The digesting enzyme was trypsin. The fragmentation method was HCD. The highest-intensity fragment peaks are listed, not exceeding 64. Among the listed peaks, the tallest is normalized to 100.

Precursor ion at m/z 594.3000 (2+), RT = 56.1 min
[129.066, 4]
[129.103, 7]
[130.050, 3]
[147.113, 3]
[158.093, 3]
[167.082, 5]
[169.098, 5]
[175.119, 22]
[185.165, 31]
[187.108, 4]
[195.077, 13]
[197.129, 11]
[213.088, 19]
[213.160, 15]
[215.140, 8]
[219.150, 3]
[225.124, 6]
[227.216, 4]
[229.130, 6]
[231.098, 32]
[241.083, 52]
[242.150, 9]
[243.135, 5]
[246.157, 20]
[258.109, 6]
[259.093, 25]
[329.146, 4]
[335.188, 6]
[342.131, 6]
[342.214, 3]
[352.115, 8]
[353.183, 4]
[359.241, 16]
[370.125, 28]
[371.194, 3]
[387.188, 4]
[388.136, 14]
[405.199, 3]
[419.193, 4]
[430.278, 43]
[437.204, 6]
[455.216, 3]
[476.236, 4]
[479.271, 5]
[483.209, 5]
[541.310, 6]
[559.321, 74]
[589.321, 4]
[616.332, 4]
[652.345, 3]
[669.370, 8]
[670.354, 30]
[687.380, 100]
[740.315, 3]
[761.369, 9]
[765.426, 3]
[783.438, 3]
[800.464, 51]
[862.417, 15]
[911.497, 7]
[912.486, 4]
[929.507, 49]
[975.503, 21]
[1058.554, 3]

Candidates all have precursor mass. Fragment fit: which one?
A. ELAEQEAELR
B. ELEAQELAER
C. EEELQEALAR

C (EEELQEALAR). Ion matches (b and y): 3 for A, 3 for B and 11 for C.

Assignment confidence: very strong
Peak annotations: 158.093 -> y1-NH3, 175.119 -> y1, 215.140 -> EL-CO internal, 225.124 -> EL-H2O internal, 229.130 -> y2-NH3, 231.098 -> a2, 241.083 -> b2-H2O, 242.150 -> LQ internal, 243.135 -> EL internal, 246.157 -> y2, 258.109 -> QE internal, 259.093 -> b2, 329.146 -> QEA internal, 335.188 -> y6-H2O 2+, 342.214 -> y3-NH3, 353.183 -> ELQ-H2O internal, 359.241 -> y3, 370.125 -> b3-H2O, 371.194 -> ELQ internal, 388.136 -> b3, 430.278 -> y4, 483.209 -> b4-H2O, 541.310 -> y5-H2O, 559.321 -> y5, 669.370 -> y6-H2O, 670.354 -> y6-NH3, 687.380 -> y6, 740.315 -> b6-H2O, 783.438 -> y7-NH3, 800.464 -> y7, 911.497 -> y8-H2O, 912.486 -> y8-NH3, 929.507 -> y8, 1058.554 -> y9
Further peaks fit a co-eluting peptide: VILTGDLAEEK (2+, m/z 594.33): 147.113 -> y1, 213.160 -> b2, 405.199 -> y3, 476.236 -> y4, 589.321 -> y5, 761.369 -> y7, 862.417 -> y8, 975.503 -> y9